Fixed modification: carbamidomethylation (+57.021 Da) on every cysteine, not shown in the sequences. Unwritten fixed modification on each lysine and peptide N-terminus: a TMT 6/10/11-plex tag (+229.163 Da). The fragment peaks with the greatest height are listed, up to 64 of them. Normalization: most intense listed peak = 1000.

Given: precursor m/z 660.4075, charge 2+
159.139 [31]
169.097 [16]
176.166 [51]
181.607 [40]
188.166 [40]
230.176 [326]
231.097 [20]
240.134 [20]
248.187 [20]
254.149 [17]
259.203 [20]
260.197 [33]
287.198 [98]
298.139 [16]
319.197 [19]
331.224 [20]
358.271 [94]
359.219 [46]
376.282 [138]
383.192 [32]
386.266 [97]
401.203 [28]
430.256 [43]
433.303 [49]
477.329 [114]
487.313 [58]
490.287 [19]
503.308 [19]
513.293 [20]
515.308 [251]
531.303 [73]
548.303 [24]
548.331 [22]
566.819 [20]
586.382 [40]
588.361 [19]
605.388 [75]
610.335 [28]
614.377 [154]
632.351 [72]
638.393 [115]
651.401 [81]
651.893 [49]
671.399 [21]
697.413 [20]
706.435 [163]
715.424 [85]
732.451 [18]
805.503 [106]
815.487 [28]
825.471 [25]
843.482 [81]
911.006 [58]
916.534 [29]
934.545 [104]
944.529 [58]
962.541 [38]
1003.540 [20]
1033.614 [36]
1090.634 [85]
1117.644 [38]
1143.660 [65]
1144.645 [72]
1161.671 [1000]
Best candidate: GVEVTQTK (near certain)
PTMs: only the fixed ones
Intensity explained: 43%
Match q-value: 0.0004
Protein: DNA-directed RNA polymerase subunit beta' (rpoC, P0A8T8)
Protein positions: 89-96
Species: Escherichia coli
Precursor neutral mass: 1318.800 Da
Order not shown by the fragments: none
Assignments: 376.282 y(1), 477.329 y(2), 605.388 y(3), 706.435 y(4), 805.503 y(5), 934.545 y(6), 1033.614 y(7), 287.198 b(1), 386.266 b(2), 515.308 b(3), 614.377 b(4), 715.424 b(5), 843.482 b(6), 944.529 b(7), 588.361 y(3)-17, 916.534 y(6)-18, 697.413 b(5)-18, 825.471 b(6)-18, 259.203 a(1), 358.271 a(2), 487.313 a(3), 586.382 a(4), 815.487 a(6), 651.401 precursor-18^2+, 651.893 precursor-17^2+

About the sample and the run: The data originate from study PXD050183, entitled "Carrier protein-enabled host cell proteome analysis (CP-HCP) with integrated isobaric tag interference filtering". The biological material was derived from Escherichia coli. The study tests how a high-abundance recombinant protein (BSA) interferes with quantification of E. coli host cell proteins in TMT-multiplexed carrier-proteome experiments. It compares MS2 and MS3 (SPS with real-time search) acquisition methods and introduces an interference detection channel to flag co-isolation and co-fragmentation. The peptides result from digestion with trypsin. Instrument: Orbitrap Fusion; fragmentation: HCD.